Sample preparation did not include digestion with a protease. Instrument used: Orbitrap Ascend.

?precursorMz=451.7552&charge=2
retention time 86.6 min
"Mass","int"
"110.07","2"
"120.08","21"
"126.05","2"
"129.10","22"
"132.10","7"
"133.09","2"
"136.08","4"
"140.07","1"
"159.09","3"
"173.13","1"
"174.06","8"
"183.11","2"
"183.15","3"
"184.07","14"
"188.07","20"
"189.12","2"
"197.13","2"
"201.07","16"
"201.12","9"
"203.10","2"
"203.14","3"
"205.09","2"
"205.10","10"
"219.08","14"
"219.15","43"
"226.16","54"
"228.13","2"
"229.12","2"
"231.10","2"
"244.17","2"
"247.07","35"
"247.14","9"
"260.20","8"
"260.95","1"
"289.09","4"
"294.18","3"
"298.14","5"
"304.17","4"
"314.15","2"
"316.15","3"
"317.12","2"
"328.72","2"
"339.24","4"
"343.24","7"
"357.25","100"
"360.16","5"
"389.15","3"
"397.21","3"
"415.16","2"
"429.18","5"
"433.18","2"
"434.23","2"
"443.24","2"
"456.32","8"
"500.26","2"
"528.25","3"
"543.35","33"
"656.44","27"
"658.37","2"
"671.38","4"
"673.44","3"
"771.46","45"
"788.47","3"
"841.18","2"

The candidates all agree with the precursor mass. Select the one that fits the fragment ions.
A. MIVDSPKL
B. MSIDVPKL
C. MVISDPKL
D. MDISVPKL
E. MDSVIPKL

D. How many b and y ions does each candidate match? 5 for A, 6 for B, 4 for C, 10 for D and 8 for E.

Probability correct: 0.99
Assigned peaks: y1 = 132.10 | internal IS-CO = 173.13 | internal IS-H2O = 183.11 | internal VP = 197.13 | internal IS = 201.12 | a2 = 219.08 | internal PK = 226.16 | internal DI = 229.12 | b2 = 247.07 | y2 = 260.20 | internal DIS-H2O = 298.14 | internal DIS = 316.15 | y6(2+) = 328.72 | y3-H2O = 339.24 | y3 = 357.25 | b3 = 360.16 | b4-H2O = 429.18 | parent-NH3(2+) = 443.24 | y4 = 456.32 | b5-H2O = 528.25 | y5 = 543.35 | y6 = 656.44 | y7 = 771.46